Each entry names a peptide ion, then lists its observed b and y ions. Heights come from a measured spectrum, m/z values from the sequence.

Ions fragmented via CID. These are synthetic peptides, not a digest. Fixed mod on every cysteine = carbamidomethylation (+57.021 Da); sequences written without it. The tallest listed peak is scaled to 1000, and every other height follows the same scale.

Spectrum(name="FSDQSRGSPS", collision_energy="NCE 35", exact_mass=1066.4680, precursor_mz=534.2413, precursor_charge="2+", MZ=[203.103,235.108,290.135,347.156,350.135,359.678,417.191,433.194,460.707,478.193,481.720,503.257,565.225,590.289,718.348,721.326,778.348,833.375,865.380,920.407], h=[590,80,20,30,40,10,30,30,70,40,160,50,10,130,100,80,30,210,1000,50], annotation=["y2","b2","y3","y4","b3","y7++","y8++","b8++","y9++","b4","b9++","y5","b5","y6","y7","b6","b7","y8","b8","y9"])

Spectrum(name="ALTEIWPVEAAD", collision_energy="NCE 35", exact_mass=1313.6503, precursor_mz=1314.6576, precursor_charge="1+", MZ=[415.219,504.230,528.303,601.283,714.382,787.362,811.435,900.446,910.503,1029.489,1039.546,1110.583,1130.536,1181.620,1243.620], h=[10,10,40,850,250,680,100,70,200,60,410,720,50,1000,20], annotation=["b4","y5","b5","y6","b6","y7","b7","y8","b8","y9","b9","b10","y10","b11","y11"])

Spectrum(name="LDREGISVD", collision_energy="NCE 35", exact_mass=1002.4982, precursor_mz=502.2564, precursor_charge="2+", MZ=[229.118,233.113,257.635,286.145,320.145,342.687,385.219,386.203,388.201,433.229,435.738,445.714,490.251,514.262,571.283,619.293,684.367,771.400,775.394,870.468,890.421], h=[66,213,33,49,164,66,524,180,33,49,803,82,164,66,98,49,1000,541,98,197,33], annotation=["b2","y2","b4++","b5++","y3","b6++","b3","b7++","y7++","y4","b8++","y8++","y5","b4","b5","y6","b6","b7","y7","b8","y8"])

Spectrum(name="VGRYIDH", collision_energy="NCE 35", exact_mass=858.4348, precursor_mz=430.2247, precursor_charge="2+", MZ=[156.077,157.097,271.104,295.176,313.198,352.180,352.690,380.690,384.188,476.262,547.251,589.346,703.352,704.373,760.374], h=[460,30,150,20,50,80,80,110,20,30,30,220,20,1000,30], annotation=["y1","b2","y2","b5++","b3","y5++","b6++","y6++","y3","b4","y4","b5","y5","b6","y6"])

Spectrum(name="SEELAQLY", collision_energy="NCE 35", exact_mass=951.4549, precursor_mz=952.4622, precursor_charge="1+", MZ=[346.124,423.224,459.209,494.261,530.246,607.345,658.304,736.388,771.388], h=[20,50,40,40,90,30,210,80,1000], annotation=["b3","y3","b4","y4","b5","y5","b6","y6","b7"])

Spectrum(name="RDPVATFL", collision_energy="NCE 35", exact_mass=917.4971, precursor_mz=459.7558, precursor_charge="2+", MZ=[132.102,279.170,320.674,380.218,394.208,451.255,468.257,539.294,640.341,787.410], h=[14,378,14,243,541,1000,81,216,527,406], annotation=["y1","y2","b6++","y3","b7++","y4","b4","b5","b6","b7"])

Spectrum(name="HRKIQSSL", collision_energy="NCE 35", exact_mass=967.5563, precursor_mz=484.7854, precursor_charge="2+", MZ=[219.134,294.167,306.166,332.206,338.205,375.722,416.256,419.238,422.262,434.225,535.346,663.405,675.404], h=[111,167,167,167,111,667,167,1000,111,111,333,444,222], annotation=["y2","b2","y3","b5++","y6++","b6++","y7++","b7++","b3","y4","b4","b5","y6"])

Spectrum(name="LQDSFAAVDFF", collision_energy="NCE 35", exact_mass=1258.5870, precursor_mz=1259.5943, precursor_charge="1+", MZ=[444.209,527.250,591.277,598.287,662.314,669.324,733.352,816.393,832.420,903.425,947.447,1018.452,1094.515], h=[20,20,230,30,100,70,180,80,580,40,530,20,1000], annotation=["b4","y4","b5","y5","b6","y6","b7","y7","b8","y8","b9","y9","b10"])

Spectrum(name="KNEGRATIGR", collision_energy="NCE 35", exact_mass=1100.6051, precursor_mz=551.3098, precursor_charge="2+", MZ=[175.119,232.140,243.145,337.209,345.224,365.720,372.188,429.209,430.241,435.743,446.272,464.254,487.262,517.309,585.310,656.347,730.432,757.395,859.474,870.479,927.501], h=[135,54,54,81,54,1000,108,27,81,54,135,27,351,406,189,54,162,54,27,54,216], annotation=["y1","y2","b2","y6++","y3","y7++","b3","b4","y8++","b8++","y4","b9++","y9++","y5","b5","b6","y7","b7","y8","b8","b9"])

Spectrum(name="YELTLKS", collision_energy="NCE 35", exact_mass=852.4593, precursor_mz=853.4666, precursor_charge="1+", MZ=[293.113,347.229,406.197,448.277,507.245,561.361,620.329,690.403,748.424], h=[190,40,200,70,220,230,480,30,1000], annotation=["b2","y3","b3","y4","b4","y5","b5","y6","b6"])

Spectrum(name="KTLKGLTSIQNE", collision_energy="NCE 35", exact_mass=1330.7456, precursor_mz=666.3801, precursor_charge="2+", MZ=[230.150,262.103,343.234,371.745,390.162,415.261,471.329,495.267,503.246,528.350,535.832,590.278,592.854,602.333,641.434,691.326,742.482,804.410,829.514,861.431,942.598,989.526,1070.657,1102.610,1184.700,1203.658], h=[25,250,75,250,250,25,363,25,62,75,363,100,962,175,413,150,425,38,188,188,1000,137,862,150,25,363], annotation=["b2","y2","b3","b7++","y3","b8++","b4","y9++","y4","b5","b10++","y5","b11++","y11++","b6","y6","b7","y7","b8","y8","b9","y9","b10","y10","b11","y11"])

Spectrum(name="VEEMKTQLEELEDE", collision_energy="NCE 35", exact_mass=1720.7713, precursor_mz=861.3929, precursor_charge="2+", MZ=[263.087,358.161,392.130,423.705,489.201,505.214,544.768,609.290,617.296,634.257,665.832,682.816,718.344,730.353,747.337,763.299,787.866,811.859,846.403,876.383,959.487,1004.442,1088.529,1105.490,1217.572,1233.584,1330.656,1364.625,1459.698,1493.668,1574.725], h=[110,180,140,20,150,270,20,210,230,430,210,230,170,560,180,490,870,50,330,210,880,140,1000,310,750,190,610,160,320,100,20], annotation=["y2","b3","y3","b7++","b4","y4","b9++","b10++","b5","y5","b11++","y11++","b6","b12++","y12++","y6","b13++","y13++","b7","y7","b8","y8","b9","y9","b10","y10","b11","y11","b12","y12","b13"])

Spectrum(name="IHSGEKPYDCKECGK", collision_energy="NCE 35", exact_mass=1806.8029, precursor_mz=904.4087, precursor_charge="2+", MZ=[338.182,364.165,493.208,524.246,621.302,652.341,707.310,722.830,749.394,779.337,781.333,802.845,831.356,847.867,896.360,912.457,1027.484,1059.423,1156.476,1187.515,1284.571,1315.610,1444.653,1470.635,1557.667], h=[50,90,60,180,40,250,10,30,20,330,660,100,80,140,140,40,610,20,1000,20,190,100,80,170,150], annotation=["b3","y3","y4","b5","y5","b6","y11++","b12++","b7","y13++","y6","b13++","b14++","y14++","y7","b8","b9","y8","y9","b10","y10","b11","b12","y12","y13"])

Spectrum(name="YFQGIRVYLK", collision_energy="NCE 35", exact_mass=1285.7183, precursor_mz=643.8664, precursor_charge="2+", MZ=[260.197,311.139,383.206,423.260,424.771,432.740,439.198,488.801,496.219,514.272,522.329,562.335,570.814,609.303,678.430,765.404,791.514,848.535,864.473,976.594,1027.536,1123.662,1140.620], h=[140,170,10,140,50,20,100,480,70,90,170,430,50,30,300,180,100,840,250,700,620,30,1000], annotation=["y2","b2","b6++","y3","y7++","b7++","b3","y8++","b4","b8++","y4","y9++","b9++","b5","y5","b6","y6","y7","b7","y8","b8","y9","b9"])